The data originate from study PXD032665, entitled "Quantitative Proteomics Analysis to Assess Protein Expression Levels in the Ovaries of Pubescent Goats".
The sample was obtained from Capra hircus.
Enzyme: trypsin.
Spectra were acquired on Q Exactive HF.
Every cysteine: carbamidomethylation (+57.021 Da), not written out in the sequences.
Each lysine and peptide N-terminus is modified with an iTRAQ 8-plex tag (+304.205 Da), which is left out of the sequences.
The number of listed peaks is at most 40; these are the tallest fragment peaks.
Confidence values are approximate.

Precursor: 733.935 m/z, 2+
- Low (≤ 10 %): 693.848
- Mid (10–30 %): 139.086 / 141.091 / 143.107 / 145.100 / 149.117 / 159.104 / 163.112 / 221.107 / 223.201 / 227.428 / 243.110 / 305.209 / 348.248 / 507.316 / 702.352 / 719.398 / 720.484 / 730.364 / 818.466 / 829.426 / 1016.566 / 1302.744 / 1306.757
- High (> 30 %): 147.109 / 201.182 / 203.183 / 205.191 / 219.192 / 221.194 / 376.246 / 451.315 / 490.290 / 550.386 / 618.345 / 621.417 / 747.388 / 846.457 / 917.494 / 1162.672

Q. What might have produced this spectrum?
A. ANQEVAVK, near certain, 99%

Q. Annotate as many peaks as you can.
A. 451.32 (y1) | 550.39 (y2) | 621.42 (y3) | 720.48 (y4) | 376.25 (b1) | 490.29 (b2) | 618.35 (b3) | 747.39 (b4) | 846.46 (b5) | 917.49 (b6) | 1016.57 (b7) | 730.36 (b4-NH3) | 829.43 (b5-NH3) | 348.25 (a1) | 719.40 (a4) | 818.47 (a5) | 305.21 (whole tag)

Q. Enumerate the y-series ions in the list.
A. y1, y2, y3 and y4.